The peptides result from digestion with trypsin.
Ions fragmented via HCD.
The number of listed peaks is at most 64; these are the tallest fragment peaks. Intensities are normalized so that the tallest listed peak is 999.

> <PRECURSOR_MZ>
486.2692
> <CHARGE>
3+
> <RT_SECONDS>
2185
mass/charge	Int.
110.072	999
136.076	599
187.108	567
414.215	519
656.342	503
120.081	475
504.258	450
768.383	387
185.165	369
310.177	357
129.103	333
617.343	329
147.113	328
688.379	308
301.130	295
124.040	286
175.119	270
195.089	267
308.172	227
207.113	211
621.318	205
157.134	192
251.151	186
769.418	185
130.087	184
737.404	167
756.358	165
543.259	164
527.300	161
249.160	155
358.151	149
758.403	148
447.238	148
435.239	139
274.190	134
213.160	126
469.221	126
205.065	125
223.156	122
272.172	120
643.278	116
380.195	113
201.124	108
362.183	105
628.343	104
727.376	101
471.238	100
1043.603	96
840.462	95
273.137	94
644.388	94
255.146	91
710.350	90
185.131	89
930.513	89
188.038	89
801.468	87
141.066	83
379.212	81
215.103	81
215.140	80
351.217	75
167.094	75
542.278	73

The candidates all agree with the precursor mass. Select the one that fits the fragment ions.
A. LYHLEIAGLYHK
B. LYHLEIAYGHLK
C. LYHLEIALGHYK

LYHLEIALGHYK, candidate C. Compare the matched b and y ions: 12 for A, 11 for B and 14 for C.

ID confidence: 99%
Fragment matches:
147.113 y1
310.177 y2
447.238 y3
504.258 y4
617.343 y5
688.379 y6
801.468 y7
930.513 y8
1043.603 y9
414.215 b3
527.300 b4
656.342 b5
769.418 b6
840.462 b7
129.103 y1-H2O
130.087 y1-NH3
255.146 b4-H2O++
249.160 a2
628.343 a5
167.094 internal GH-CO
195.089 internal GH
223.156 internal HL-CO
251.151 internal HL
273.137 internal YH-CO
301.130 internal YH
308.172 internal LGH
358.151 internal GHY
362.183 internal HLE-H2O
379.212 internal ALGH
380.195 internal HLE
471.238 internal LGHY
543.259 internal YHLE
110.072 imm. H
136.076 imm. Y